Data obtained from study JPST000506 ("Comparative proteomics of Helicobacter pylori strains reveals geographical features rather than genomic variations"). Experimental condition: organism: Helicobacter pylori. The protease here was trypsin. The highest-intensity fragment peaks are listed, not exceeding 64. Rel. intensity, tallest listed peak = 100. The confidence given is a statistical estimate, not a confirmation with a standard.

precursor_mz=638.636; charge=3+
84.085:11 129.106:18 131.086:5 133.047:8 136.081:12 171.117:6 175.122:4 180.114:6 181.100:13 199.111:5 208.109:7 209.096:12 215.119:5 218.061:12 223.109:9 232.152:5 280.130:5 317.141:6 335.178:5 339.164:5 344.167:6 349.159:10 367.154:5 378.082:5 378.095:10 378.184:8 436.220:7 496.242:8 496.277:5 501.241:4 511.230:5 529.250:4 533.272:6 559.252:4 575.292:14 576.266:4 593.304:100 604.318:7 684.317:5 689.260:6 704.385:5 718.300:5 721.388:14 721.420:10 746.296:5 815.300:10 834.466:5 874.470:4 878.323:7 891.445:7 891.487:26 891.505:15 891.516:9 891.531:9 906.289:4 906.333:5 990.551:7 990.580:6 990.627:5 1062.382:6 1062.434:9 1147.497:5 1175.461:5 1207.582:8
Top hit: QPASYC[Carbamidomethyl]GC[Carbamidomethyl]VGLKPTYGR (probable)
Mods: carbamidomethylation on C6 and carbamidomethylation on C8
Formula: C82H128N24O25S2
Calculated monoisotopic mass: 1912.8924 Da
Matched intensity: 44%
Backbone bonds with an ion: 7 of 16
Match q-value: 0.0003
Protein: Glutamyl-tRNA(Gln) amidotransferase subunit A (gatA, P56114)
Position in protein: 155-171
Protein's organism: Helicobacter pylori
Precursor neutral mass: 1912.886 Da
What each peak is: y1 175.12, y4 496.24, y5 593.30, y6 721.39, y8 891.51, y9 990.58, y11^2 604.32, y3-17 378.18, y5-18 575.29, y6-17 704.39, y8-17 874.47, b2-18 208.11, b2-17 209.10, b3-17 280.13, b4-17 367.15, b5-18 529.25, b6-18 689.26, b7-18 746.30, b8-18 906.33, b10-18 1062.43, internal-C[Carbamidomethyl]G 218.06